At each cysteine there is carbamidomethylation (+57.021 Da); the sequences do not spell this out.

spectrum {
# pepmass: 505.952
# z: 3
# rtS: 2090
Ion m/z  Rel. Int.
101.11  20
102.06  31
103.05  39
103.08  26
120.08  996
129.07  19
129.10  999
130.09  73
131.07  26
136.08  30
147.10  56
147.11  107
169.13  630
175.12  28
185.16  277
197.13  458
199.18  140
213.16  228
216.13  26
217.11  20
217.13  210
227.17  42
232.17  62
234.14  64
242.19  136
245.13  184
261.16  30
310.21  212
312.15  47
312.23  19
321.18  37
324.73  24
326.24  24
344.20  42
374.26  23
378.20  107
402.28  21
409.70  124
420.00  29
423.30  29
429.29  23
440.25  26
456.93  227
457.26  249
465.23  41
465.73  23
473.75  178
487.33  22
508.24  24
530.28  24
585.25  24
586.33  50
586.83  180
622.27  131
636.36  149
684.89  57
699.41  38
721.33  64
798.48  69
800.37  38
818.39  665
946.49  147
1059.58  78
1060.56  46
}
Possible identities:
  FPVIIKPVDEGSSK 99%
PTMs: none
Precursor neutral mass: 1514.834 Da
Residues the ladder does not order: D9-E10
Marked peaks: 101.11 (immonium K), 102.06 (immonium E), 120.08 (immonium F), 129.10 (y1-H2O), 130.09 (y1-NH3), 147.11 (y1), 169.13 (int PV-CO), 185.16 (int VI-CO), 197.13 (int PV), 199.18 (int II-CO), 213.16 (int VI), 216.13 (y2-H2O), 217.13 (a2), 227.17 (int II), 234.14 (y2), 242.19 (int IK), 245.13 (b2), 310.21 (int PVI), 312.15 (int PVD), 321.18 (y3), 326.24 (int VII), 344.20 (b3), 378.20 (y4), 409.70 (y8++), 423.30 (int PVII), 440.25 (int KPVD), 456.93 (y13+++), 457.26 (y13+++ isotope), 465.23 (y9-NH3++), 473.75 (y9++), 530.28 (y10++), 585.25 (int PVDEGS), 586.83 (y11++), 622.27 (y6), 636.36 (y12++), 684.89 (y13++), 721.33 (y7), 800.37 (y8-H2O), 818.39 (y8), 946.49 (y9), 1059.58 (y10)

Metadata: Proteolysis: trypsin. Data were collected with HCD fragmentation on Q Exactive HF.